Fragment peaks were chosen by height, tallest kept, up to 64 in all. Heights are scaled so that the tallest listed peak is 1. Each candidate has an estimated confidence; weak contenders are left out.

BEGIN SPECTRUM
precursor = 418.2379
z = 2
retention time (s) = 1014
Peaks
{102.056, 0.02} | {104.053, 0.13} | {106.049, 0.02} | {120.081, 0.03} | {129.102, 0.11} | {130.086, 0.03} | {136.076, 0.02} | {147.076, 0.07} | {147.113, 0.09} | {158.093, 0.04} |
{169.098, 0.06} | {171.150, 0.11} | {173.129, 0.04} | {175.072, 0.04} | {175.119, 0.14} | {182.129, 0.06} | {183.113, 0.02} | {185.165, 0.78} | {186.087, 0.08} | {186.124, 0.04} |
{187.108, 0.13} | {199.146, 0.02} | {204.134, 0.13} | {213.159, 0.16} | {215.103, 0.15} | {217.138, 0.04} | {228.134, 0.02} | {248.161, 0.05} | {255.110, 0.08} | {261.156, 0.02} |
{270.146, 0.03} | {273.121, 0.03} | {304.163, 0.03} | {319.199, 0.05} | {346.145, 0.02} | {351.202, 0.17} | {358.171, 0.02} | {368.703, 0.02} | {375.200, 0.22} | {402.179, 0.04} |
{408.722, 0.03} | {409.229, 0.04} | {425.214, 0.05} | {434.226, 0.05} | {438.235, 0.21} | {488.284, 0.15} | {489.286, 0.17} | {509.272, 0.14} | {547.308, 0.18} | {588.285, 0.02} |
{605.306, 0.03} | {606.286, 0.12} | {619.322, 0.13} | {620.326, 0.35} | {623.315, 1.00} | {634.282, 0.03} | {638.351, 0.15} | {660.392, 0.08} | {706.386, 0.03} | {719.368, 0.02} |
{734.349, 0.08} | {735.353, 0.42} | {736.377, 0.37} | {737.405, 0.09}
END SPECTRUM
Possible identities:
- VINASFGK, high
Calculated monoisotopic mass: 834.4600 Da; Mass error: +1.5 ppm; Protein match: Peptidase S8 and S53 subtilisin kexin sedolisin (Celly_1303, F0RH90); Position in protein: 349-356; Species: Cellulophaga lytica; Order not shown by the fragments: none
Fragment ions:
- 623.315: y6
- 185.165: a2
- 438.235: y4
- 351.202: y3
- 213.159: b2
- 509.272: y5
- 187.108: y2-NH3
- 204.134: y2
- 606.286: y6-NH3
- 129.102: y1-H2O
- 147.113: y1
- 255.110: int NAS-H2O
- 186.087: int NA
- 158.093: int NA-CO
- 409.229: precursor-H2O++
- 186.124: y2-H2O
- 605.306: y6-H2O
- 120.081: immonium F
- 130.086: y1-NH3
- 273.121: int NAS
- 719.368: y7-NH3
- 228.134: int IN
- 368.703: y7++
Further peaks fit a co-eluting peptide: VDMIAER/2 at m/z 417.21, with y1 175.119, b2 215.103, y2 304.163, b3 346.145, y3 375.200, y4 488.284, y5 619.322, y6 734.349

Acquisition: Species listed for the study: Cellulophaga lytica and Pseudosulfitobacter pseudonitzschiae. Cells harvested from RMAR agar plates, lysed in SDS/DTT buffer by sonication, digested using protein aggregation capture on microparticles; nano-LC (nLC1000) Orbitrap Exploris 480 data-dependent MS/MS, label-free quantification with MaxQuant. Experimental condition: material: cells from agar colonies; medium: RMAR agar (1.2% agar). Digestion protease: trypsin. These are HCD spectra acquired on Orbitrap Exploris 480.